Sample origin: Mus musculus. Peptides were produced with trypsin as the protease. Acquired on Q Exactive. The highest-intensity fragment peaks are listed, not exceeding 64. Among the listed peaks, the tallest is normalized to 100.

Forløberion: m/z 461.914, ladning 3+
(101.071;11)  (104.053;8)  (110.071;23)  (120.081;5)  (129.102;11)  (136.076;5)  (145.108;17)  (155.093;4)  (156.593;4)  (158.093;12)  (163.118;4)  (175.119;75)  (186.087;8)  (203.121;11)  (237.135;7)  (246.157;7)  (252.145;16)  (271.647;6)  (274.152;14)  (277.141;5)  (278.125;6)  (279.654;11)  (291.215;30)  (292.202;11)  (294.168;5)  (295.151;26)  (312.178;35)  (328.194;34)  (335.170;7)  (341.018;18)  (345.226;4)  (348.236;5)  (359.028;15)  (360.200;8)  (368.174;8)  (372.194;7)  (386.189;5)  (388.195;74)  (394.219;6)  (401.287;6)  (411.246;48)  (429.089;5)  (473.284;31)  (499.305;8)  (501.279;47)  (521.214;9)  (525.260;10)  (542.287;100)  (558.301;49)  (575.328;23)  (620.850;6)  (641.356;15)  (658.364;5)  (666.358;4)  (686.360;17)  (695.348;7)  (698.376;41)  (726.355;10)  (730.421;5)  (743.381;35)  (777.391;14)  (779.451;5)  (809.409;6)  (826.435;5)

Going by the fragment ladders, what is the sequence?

The precursor's neutral mass is 1382.720 Da, given m/z 461.914 and charge 3+.

With water plus a proton (19.018) as the starting point, the y ladder from the C-terminus reads:
y1 175.119: +156.101 = R
y2 312.178: +137.059 = H
y3 411.246: +99.068 = V
y4 542.287: +131.041 = M
y5 641.356: +99.069 = V
y6 698.376: +57.020 = G
y7 826.435: +128.059 = Q
Remainder from the last y ion to MH+: 557.29 = a stretch that the mass alone does not identify

Series: b; read from: N-terminus; start: a proton (1.007):
b1 274.152: +273.145 = E with the terminal +144.10
b2 388.195: +114.043 = N
b3 501.279: +113.084 = L/I
b4 558.301: +57.022 = G
b5 686.360: +128.059 = Q
b6 743.381: +57.021 = G

Match: (itraq4)-ENLGQGVMVHR, calculated mass 1382.721 Da. Caveat: nothing in these steps tells L from I.

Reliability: 99%
Fragment matches: 101.071 [imm Q], 104.053 [imm M], 110.071 [imm H], 145.108 [cleaved tag], 156.593 [y2++], 158.093 [y1-NH3], 175.119 [y1], 186.087 [int. GQ], 237.135 [int. VH], 246.157 [a1], 271.647 [y4++], 274.152 [b1], 294.168 [y2-H2O], 295.151 [y2-NH3], 312.178 [y2], 360.200 [a2], 368.174 [int. MVH], 388.195 [b2], 394.219 [y3-NH3], 411.246 [y3], 473.284 [a3], 501.279 [b3], 525.260 [y4-NH3], 542.287 [y4], 558.301 [b4], 641.356 [y5], 658.364 [a5], 686.360 [b5], 698.376 [y6], 726.355 [b6-NH3], 743.381 [b6], 809.409 [y7-NH3], 826.435 [y7]